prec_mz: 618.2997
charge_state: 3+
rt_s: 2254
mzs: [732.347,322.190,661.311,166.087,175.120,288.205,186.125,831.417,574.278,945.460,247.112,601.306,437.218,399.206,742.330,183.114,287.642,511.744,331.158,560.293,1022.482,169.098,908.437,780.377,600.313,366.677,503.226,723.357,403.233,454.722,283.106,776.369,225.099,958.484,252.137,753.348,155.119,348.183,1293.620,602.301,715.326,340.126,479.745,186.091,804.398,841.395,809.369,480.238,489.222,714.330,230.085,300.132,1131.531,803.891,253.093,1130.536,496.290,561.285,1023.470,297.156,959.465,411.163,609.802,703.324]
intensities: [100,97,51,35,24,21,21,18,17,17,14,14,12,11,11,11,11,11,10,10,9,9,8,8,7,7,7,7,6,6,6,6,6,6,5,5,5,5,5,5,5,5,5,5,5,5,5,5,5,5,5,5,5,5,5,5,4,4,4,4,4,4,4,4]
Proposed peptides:
1. VM[Oxidation]K[Carbamidomethyl]QYGQNVASHDFR (confidence 75%)
Peak annotations:
m/z 732.347: y(6)
m/z 322.190: y(2)
m/z 661.311: y(5)
m/z 175.120: y(1)
m/z 831.417: y(7)
m/z 574.278: y(4)
m/z 945.460: y(8)
m/z 247.112: b(2)
m/z 437.218: y(3)
m/z 183.114: b(2)-CH4SO
m/z 287.642: y(4)++
m/z 511.744: b(8)++
m/z 331.158: y(5)++
m/z 560.293: b(4)
m/z 1022.482: b(8)
m/z 908.437: b(7)
m/z 780.377: b(6)
m/z 366.677: y(6)++
m/z 503.226: b(8)-NH3++
m/z 723.357: b(5)
m/z 454.722: b(7)++
m/z 225.099: int(SH)
m/z 958.484: b(8)-CH4SO
m/z 715.326: y(6)-NH3
m/z 340.126: int(SHD)
m/z 804.398: y(13)++ 13C
m/z 300.132: int(GQN)
m/z 1131.531: y(10) 13C
m/z 803.891: y(13)++
m/z 253.093: int(HD)
m/z 1130.536: y(10)
m/z 496.290: b(4)-CH4SO
m/z 411.163: int(ASHD)

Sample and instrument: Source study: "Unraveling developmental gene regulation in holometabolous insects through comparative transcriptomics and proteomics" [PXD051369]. Sample: Bombyx mori. Conditions of this sample: material: whole animal; time: egg, freshly laid (white); stage: egg. The peptides result from digestion with trypsin. The peptide ions were fragmented by HCD; the mass spectrometer was Orbitrap Exploris 480.